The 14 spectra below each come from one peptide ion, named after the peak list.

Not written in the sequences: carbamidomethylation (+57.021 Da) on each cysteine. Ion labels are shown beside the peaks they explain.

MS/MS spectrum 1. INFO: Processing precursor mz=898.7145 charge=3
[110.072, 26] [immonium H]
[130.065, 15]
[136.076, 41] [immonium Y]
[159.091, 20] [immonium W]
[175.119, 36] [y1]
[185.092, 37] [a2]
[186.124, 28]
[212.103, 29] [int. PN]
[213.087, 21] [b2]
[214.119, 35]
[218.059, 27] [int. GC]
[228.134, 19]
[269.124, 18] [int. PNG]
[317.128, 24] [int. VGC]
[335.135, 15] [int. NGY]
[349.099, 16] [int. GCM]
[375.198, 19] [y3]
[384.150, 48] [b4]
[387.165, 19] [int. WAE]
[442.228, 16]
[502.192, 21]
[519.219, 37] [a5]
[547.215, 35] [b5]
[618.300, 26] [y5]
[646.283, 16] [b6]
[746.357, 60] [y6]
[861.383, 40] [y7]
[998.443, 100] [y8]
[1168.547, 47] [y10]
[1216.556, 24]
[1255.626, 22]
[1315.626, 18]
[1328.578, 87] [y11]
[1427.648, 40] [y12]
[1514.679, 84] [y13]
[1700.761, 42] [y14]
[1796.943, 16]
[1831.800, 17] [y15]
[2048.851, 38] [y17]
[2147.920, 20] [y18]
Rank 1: DPNGYVGCMWSVCGIHDQGWAER
Est. probability: 99%
Formula: C115H164N34O36S3
Bonds covered: 16 of 22
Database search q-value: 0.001
Protein match: Deoxyribodipyrimidine photo-lyase (LOC118282024, A0A9R0ETD8)
Location: 504-526
Stretches of unproven order: D1-P2, N3-G4, G7-C8, G14-I15, G19-W20, A21-E22

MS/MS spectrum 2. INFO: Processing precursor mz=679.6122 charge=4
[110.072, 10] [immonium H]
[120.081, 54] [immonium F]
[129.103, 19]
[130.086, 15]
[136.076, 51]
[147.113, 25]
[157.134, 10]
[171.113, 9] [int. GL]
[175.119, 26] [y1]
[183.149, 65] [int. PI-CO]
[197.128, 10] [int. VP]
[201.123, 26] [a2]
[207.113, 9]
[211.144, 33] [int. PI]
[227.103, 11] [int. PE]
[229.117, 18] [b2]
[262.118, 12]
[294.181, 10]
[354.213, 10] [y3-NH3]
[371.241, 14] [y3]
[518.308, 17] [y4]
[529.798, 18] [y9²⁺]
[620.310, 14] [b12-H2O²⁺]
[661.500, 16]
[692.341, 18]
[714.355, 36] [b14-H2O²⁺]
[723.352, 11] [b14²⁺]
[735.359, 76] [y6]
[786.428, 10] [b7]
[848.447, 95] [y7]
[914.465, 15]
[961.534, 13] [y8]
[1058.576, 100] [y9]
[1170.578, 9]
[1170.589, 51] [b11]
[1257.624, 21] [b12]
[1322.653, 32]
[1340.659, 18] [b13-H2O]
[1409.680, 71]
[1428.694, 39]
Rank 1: DLLHHGLTGPESTSLVPIIGCFPVR
Est. probability: 99%
Formula: C122H195N33O35S
Bonds covered: 12 of 24
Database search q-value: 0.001
Protein match: RUN domain-containing protein 1 (LOC118267379, A0A2H1WPR8)
Location: 371-395
Stretches of unproven order: D1-L2, L3-L7, T8-E11, T13-S14, L15-V16, G20-C21, P23-V24

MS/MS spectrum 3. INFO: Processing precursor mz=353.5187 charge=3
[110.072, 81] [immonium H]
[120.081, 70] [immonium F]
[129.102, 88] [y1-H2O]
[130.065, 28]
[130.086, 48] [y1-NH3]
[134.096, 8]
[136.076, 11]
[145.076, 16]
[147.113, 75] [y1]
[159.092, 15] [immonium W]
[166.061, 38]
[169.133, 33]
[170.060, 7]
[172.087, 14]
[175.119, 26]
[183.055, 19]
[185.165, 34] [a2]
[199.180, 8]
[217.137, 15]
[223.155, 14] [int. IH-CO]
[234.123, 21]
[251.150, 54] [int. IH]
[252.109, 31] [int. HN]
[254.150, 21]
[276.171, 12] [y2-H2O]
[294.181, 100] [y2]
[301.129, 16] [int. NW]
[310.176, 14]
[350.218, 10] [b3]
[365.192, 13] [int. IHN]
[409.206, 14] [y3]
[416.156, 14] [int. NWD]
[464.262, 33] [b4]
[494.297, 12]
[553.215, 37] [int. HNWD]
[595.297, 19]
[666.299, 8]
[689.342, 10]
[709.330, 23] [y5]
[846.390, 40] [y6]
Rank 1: VIHNWDFK
Est. probability: 99%
Formula: C51H71N13O12
Bonds covered: 6 of 7
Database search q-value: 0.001
Stretches of unproven order: V1-I2

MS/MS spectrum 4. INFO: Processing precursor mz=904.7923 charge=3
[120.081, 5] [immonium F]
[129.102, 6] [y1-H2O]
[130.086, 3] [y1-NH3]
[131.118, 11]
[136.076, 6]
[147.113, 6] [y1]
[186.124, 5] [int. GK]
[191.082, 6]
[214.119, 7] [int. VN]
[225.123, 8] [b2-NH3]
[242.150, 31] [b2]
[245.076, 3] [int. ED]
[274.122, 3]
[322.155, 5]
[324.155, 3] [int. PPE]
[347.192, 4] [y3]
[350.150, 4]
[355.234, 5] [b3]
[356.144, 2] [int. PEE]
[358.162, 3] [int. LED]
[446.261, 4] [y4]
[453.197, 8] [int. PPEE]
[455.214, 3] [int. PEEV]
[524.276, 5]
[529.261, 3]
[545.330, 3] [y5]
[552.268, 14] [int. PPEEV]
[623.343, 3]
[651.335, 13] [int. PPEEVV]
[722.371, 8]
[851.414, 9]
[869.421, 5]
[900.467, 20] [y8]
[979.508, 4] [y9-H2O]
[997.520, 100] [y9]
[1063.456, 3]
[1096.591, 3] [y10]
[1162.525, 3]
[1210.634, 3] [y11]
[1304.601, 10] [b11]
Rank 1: LQLEDFEGKDEVVNVPPEEVVAEK
Est. probability: 90%
Formula: C120H190N28O43
Bonds covered: 11 of 23
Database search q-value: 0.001
Stretches of unproven order: L1-Q2, E4-E11, P17-E19, A22-E23

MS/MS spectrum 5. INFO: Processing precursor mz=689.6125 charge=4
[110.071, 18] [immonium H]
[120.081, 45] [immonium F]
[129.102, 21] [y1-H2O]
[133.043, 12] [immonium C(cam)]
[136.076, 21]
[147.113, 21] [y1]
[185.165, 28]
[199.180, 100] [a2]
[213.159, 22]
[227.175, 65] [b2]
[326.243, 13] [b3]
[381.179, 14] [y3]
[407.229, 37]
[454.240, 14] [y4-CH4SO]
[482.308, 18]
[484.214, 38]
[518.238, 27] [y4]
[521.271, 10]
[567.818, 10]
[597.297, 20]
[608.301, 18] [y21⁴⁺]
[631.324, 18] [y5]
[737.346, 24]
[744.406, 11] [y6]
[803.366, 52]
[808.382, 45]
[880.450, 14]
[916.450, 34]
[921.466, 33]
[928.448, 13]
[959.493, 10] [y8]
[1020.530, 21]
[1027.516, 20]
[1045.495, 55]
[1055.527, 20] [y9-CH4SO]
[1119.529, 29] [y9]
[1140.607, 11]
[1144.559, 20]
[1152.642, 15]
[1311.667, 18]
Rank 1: ILVLISHSQDFLNGVCTNIIHM[Oxidation]SK
Est. probability: 90%
Formula: C121H199N33O36S2
Bonds covered: 9 of 23
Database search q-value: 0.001
Stretches of unproven order: L4-V15, T17-N18, M22-S23

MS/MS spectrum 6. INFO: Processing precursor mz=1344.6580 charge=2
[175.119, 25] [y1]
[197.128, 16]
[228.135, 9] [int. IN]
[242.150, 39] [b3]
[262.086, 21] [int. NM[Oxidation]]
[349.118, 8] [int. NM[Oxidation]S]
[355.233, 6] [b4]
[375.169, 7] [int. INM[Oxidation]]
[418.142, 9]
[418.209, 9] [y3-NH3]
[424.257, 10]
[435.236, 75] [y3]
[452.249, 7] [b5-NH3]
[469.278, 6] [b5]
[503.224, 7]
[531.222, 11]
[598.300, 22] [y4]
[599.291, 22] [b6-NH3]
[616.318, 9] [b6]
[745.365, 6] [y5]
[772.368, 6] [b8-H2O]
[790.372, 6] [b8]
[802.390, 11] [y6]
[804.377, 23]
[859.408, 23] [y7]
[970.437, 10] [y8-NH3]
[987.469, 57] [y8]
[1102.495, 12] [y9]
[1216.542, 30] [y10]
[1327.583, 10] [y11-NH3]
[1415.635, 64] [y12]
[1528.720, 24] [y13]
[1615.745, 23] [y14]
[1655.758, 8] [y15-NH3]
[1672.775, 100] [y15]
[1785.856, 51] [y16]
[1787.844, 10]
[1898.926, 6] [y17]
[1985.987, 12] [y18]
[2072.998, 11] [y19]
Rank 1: AAVINM[Oxidation]SSILGSIAQNDQGGFYPYR
Est. probability: 99%
Formula: C118H182N32O38S
Bonds covered: 20 of 24
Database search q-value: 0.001
Stretches of unproven order: A1-V3, A14-Q15, P23-Y24

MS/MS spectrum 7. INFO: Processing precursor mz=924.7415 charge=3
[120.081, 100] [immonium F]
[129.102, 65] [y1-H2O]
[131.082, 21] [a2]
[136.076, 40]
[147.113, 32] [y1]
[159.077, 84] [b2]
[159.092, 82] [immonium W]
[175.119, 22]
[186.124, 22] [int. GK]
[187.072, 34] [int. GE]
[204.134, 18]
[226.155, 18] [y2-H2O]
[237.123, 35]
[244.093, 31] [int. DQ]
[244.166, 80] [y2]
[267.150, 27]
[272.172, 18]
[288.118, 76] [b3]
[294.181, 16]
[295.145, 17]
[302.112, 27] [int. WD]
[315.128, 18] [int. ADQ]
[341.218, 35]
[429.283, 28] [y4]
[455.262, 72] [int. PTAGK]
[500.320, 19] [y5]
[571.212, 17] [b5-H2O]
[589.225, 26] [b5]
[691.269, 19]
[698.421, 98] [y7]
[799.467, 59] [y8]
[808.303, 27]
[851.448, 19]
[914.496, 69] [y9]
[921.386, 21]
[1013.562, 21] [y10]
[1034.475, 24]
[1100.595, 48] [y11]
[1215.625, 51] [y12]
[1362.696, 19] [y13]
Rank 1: TGEWDMFADQDNFDSVDTPTAGKPK
Est. probability: 99%
Formula: C120H174N30O44S
Bonds covered: 14 of 24
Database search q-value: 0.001
Protein match: Serine/threonine-protein kinase PRP4 homolog (LOC113508107, A0A7E5X158)
Location: 504-528
Stretches of unproven order: T1-G2, W4-D5, M6-N12, P19-T20, G22-K23

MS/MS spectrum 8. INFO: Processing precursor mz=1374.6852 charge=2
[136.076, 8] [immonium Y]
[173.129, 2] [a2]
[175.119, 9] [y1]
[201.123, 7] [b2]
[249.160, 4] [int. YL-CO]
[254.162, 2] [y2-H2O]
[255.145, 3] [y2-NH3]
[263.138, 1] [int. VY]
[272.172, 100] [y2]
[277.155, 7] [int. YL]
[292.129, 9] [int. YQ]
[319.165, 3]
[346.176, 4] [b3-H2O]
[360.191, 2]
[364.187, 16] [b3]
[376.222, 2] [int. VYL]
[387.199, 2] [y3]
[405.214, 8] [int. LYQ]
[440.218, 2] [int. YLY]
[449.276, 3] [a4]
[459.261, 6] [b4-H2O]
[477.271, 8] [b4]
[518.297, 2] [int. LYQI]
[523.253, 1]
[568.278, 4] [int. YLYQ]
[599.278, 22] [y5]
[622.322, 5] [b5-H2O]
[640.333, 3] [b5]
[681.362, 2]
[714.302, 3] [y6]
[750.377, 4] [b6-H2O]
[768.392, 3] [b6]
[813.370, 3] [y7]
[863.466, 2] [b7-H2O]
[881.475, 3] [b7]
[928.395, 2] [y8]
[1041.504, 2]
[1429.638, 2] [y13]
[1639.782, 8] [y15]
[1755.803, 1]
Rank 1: TVYLYQIIDPITGETIDVDPDDPR
Est. probability: 99%
Formula: C123H190N28O43
Bonds covered: 15 of 23
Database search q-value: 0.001
Stretches of unproven order: T1-V2, I8-D9, P10-I11, T12-I16, P20-D21

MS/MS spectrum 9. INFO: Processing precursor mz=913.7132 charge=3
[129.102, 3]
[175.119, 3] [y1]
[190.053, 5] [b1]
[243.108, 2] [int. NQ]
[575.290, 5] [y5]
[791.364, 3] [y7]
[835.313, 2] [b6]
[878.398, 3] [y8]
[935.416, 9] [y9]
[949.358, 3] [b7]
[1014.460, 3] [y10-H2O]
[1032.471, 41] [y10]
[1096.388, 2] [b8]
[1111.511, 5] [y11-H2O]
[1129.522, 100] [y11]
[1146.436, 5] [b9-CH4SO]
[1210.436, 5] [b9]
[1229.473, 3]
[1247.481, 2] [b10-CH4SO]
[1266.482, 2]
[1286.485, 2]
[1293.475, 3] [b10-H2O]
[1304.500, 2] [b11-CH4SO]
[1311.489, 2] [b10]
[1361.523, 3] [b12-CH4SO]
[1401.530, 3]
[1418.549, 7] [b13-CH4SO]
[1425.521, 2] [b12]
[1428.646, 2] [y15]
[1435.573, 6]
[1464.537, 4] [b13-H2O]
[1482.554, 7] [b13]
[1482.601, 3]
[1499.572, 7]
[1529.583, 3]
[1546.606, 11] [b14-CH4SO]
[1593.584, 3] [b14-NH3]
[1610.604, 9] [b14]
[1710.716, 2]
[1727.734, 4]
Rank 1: [Acetyl]-M[Oxidation]NQEHHNM[Oxidation]NTGGGQPPGSSESQGQR
Est. probability: 99%
Formula: C105H163N39O44S2
Bonds covered: 15 of 24
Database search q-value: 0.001
Protein match: Zinc finger protein 28 isoform X1 (LOC118264085, A0A9R0E8D9)
Location: 1-25
Stretches of unproven order: N2-H6, S19-E20, S21-Q24

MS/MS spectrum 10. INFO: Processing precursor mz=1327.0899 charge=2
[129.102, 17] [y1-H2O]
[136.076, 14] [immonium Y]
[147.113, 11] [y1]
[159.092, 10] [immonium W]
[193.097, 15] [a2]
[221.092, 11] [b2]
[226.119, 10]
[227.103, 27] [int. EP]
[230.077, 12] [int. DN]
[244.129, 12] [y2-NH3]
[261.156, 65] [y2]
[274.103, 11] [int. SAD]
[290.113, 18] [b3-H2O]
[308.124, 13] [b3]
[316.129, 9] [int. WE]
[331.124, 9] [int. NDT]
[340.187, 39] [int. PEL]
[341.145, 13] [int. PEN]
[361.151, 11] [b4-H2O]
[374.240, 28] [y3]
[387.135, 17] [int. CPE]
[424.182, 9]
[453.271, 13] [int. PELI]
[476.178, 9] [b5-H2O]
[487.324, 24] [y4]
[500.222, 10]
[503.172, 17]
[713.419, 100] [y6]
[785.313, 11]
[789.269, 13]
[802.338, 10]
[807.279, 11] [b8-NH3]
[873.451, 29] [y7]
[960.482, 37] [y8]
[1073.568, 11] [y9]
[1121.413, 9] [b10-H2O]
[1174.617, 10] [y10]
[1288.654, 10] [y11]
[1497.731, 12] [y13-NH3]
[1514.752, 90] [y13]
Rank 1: GYSADNDTWEPENTLSCPELINK
Est. probability: 99%
Formula: C113H169N29O43S
Bonds covered: 13 of 22
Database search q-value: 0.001
Stretches of unproven order: G1-Y2, A4-E10, P11-E12, P18-E19

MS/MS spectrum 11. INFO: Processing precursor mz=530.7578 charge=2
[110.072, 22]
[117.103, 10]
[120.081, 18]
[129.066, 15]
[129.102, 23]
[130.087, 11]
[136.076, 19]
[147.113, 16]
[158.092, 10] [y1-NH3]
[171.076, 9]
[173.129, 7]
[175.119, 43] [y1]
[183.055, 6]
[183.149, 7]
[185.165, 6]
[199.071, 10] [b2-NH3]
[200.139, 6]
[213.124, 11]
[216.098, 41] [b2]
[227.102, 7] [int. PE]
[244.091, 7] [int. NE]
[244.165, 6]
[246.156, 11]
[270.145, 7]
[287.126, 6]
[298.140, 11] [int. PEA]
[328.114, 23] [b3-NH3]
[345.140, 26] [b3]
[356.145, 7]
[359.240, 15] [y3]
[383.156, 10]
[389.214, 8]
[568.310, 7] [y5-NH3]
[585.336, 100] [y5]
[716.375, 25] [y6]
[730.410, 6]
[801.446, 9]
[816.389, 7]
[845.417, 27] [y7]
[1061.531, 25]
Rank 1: TNEMPEALR
Est. probability: 99%
Formula: C43H73N13O16S
Bonds covered: 5 of 8
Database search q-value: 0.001
Protein match: Inositol 1,4,5-trisphosphate receptor (LOC118280811, A0A9R0DYJ4)
Location: 1380-1388
Stretches of unproven order: T1-N2, P5-E6, A7-L8

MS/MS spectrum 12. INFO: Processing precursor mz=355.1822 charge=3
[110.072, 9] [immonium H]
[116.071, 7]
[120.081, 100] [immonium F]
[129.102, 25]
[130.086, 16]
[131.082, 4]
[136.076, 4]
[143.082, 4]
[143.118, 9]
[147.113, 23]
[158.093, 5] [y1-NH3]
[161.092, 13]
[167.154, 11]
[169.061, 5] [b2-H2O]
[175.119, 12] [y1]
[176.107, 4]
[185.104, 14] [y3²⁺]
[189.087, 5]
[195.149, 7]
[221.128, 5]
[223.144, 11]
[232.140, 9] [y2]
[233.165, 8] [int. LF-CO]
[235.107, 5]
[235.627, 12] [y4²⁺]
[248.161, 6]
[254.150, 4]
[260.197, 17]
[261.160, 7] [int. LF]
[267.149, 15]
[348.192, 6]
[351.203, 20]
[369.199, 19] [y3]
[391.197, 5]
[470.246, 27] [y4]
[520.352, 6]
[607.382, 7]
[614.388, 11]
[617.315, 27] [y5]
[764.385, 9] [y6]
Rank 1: EGLFFTHGR
Est. probability: 99%
Formula: C49H70N14O13
Bonds covered: 6 of 8
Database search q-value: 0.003
Protein match: Motile sperm domain-containing protein 2-like (LOC118281058, A0A2H1WZP6)
Location: 83-91
Stretches of unproven order: E1-L3

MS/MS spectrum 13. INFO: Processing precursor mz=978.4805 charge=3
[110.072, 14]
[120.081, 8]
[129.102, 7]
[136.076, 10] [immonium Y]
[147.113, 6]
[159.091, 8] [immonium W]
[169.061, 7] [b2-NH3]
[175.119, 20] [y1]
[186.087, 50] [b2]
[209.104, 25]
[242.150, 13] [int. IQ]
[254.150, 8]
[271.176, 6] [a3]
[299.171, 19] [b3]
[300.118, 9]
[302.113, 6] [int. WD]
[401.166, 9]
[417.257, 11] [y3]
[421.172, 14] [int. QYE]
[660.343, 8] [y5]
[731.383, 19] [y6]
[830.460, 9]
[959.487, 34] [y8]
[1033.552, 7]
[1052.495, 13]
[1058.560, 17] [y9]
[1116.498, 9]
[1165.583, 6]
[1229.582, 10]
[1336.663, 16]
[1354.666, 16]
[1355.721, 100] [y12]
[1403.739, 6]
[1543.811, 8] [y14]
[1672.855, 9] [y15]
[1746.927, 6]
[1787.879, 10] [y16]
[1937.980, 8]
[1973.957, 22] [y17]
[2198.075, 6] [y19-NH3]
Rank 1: ANIQYEQIWDESTPSLVEVAQDNKR
Est. probability: 99%
Formula: C127H197N35O45
Bonds covered: 13 of 24
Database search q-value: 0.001
Stretches of unproven order: A1-N2, Q4-I8, S12-T13, P14-L16, E18-V19, Q21-D22, N23-K24

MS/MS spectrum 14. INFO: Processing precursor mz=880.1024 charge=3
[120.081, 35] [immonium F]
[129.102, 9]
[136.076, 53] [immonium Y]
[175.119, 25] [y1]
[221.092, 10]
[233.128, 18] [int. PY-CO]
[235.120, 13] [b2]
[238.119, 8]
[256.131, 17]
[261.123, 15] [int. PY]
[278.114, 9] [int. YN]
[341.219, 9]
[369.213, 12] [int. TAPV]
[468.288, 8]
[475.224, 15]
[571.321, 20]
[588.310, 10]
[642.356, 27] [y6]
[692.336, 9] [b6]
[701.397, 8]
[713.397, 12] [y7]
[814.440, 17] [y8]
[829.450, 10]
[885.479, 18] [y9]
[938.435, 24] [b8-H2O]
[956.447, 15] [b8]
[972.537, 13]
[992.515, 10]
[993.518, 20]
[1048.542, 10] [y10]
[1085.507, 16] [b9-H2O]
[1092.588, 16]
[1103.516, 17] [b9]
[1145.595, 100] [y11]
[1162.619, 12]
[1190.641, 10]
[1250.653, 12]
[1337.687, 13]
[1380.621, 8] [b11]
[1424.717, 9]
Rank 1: HPTQDIYTFYNIPYATAPVGVDR
Est. probability: 99%
Formula: C122H176N30O36
Bonds covered: 12 of 22
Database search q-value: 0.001
Protein match: Carboxylic ester hydrolase (SFRICE025688.2, A0A2H1WVG2)
Location: 36-58
Stretches of unproven order: H1-P2, T3-I6, Y7-T8, Y10-N11, P18-D22

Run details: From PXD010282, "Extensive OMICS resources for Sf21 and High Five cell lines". Species listed for the study: Spodoptera frugiperda and Trichoplusia ni. Digestion: trypsin. Fragment m/z values are singly charged equivalents where a charge could be assigned, and as recorded otherwise.